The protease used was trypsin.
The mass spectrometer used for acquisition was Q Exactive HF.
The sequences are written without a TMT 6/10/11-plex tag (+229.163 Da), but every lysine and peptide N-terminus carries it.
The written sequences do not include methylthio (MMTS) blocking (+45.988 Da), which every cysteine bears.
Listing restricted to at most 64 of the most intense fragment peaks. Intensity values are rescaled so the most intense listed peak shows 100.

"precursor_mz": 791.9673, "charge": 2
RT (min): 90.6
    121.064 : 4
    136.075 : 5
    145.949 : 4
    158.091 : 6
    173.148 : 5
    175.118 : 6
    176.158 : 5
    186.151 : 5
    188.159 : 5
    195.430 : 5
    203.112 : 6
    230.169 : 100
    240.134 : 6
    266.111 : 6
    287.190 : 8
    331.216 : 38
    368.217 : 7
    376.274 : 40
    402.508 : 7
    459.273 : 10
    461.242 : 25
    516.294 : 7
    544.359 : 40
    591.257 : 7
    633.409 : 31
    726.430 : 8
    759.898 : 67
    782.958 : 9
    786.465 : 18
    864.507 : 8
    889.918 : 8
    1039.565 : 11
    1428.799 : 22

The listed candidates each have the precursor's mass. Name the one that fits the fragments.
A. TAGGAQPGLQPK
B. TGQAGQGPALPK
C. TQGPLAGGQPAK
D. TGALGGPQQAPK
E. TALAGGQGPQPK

The answer is TQGPLAGGQPAK, option C.

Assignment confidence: firm, 99%
Peak annotations:
tag ion	230.169
y3	544.359
y1	376.274
b1	331.216
y6	786.465
b9	1039.565
b2	459.273
precursor-H2O²⁺	782.958
b5	726.430
b3	516.294